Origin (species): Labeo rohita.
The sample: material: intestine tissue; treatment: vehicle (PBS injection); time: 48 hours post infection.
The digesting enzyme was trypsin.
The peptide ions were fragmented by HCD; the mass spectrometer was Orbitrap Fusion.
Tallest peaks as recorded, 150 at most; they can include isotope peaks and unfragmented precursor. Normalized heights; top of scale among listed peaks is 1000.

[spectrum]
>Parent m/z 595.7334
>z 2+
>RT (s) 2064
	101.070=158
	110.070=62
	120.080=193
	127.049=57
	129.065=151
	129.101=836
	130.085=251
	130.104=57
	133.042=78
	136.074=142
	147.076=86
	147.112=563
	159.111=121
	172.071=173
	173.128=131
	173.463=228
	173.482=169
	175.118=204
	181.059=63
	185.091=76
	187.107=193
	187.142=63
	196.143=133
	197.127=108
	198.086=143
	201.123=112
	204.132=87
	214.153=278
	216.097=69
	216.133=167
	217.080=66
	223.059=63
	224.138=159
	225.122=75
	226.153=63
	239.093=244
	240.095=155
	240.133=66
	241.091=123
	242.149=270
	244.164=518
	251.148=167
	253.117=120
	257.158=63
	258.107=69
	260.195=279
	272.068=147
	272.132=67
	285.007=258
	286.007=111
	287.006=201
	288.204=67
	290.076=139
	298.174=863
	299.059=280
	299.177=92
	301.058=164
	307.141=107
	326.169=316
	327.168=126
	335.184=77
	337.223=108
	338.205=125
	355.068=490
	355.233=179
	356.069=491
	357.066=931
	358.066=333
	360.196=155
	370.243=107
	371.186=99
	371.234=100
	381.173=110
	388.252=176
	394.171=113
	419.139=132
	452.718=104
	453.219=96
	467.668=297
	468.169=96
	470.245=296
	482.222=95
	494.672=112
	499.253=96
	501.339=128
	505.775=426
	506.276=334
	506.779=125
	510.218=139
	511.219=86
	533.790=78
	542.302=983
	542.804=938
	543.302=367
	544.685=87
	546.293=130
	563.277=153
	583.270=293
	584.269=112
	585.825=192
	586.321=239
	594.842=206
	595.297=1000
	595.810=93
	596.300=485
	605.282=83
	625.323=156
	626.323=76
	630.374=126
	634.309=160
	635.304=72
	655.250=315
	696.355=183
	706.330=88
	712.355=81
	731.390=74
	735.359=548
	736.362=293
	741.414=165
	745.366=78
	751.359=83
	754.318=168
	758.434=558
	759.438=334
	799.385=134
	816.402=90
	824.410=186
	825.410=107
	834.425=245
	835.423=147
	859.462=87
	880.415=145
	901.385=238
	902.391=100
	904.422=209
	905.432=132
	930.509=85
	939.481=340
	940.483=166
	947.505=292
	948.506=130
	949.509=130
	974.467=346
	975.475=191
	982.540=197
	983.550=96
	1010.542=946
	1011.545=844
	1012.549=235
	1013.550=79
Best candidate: EC[+57.0215]FVC[+57.0215]TSC[+57.0215]K (90%)
Modified residues: carbamidomethylation on C2, carbamidomethylation on C5 and carbamidomethylation on C8
Chemical formula: C47H75N13O17S3
Theoretical neutral mass: 1189.4566 Da
Intensity explained: 11%
Assigned peaks: F immonium at 120.080, y1-H2O at 129.101, y1-NH3 at 130.085, y1-H2O iso1 at 130.104, C(cam) immonium at 133.042, y1 at 147.112, b2-H2O at 272.068, b2 at 290.076, y2 at 307.141, y3 at 394.171, b3-H2O at 419.139, y5 at 655.250, y6 at 754.318, y7 at 901.385, y7 iso1 at 902.391